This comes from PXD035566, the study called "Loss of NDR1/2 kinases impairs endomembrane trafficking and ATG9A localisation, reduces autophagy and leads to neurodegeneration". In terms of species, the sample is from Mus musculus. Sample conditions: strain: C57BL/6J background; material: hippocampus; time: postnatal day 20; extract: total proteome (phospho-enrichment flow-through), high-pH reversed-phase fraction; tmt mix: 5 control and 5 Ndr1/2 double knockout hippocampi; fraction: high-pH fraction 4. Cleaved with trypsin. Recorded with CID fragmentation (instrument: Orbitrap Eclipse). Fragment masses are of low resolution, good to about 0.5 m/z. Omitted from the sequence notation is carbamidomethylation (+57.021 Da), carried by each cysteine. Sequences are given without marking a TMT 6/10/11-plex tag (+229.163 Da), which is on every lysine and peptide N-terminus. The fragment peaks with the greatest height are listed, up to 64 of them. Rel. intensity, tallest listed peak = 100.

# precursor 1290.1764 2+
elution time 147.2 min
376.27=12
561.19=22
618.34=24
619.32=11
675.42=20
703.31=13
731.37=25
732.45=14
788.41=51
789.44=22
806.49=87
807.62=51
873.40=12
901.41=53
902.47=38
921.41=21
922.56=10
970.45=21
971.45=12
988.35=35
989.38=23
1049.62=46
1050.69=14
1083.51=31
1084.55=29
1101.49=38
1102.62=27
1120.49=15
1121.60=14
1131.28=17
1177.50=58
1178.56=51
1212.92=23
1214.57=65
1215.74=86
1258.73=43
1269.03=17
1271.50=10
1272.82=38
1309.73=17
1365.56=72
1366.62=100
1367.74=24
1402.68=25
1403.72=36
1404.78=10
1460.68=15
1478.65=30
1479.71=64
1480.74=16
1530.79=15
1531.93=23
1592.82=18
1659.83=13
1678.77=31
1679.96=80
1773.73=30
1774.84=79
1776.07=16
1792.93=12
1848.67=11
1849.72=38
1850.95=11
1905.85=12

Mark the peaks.
376.27 y1, 618.34 y3, 675.42 y4, 806.49 y5, 921.41 y6, 1049.62 y8, 1120.49 y9, 1177.50 y10, 1365.56 y12, 1478.65 y13, 1678.77 y15, 561.19 b3, 731.37 b5, 788.41 b6, 901.41 b7, 988.35 b8, 1101.49 b9, 1214.57 b10, 1271.50 b11, 1402.68 b12, 1530.79 b14, 1773.73 b17, 1460.68 y13-H2O, 1774.84 y16-NH3, 970.45 b8-H2O, 1083.51 b9-H2O, 703.31 a5, 873.40 a7, 619.32 y3+i, 732.45 b5+i, 789.44 b6+i, 807.62 y5+i, 902.47 b7+i, 922.56 y6+i, 971.45 b8-H2O+i, 989.38 b8+i, 1050.69 y8+i, 1102.62 b9+i, 1178.56 y10+i

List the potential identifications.
DSEGLGISIIGMGAGADMGLEK
Reliability: almost certain

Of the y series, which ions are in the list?
y1, y3, y4, y5, y6, y8, y9, y10, y12, y13 and y15.

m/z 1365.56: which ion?
That peak, m/z 1365.56, is y12: the last 12 residues (GMGAGADMGLEK), charge 1+.

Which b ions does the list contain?
b3, b5, b6, b7, b8, b9, b10, b11, b12, b14 and b17.

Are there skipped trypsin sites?
No.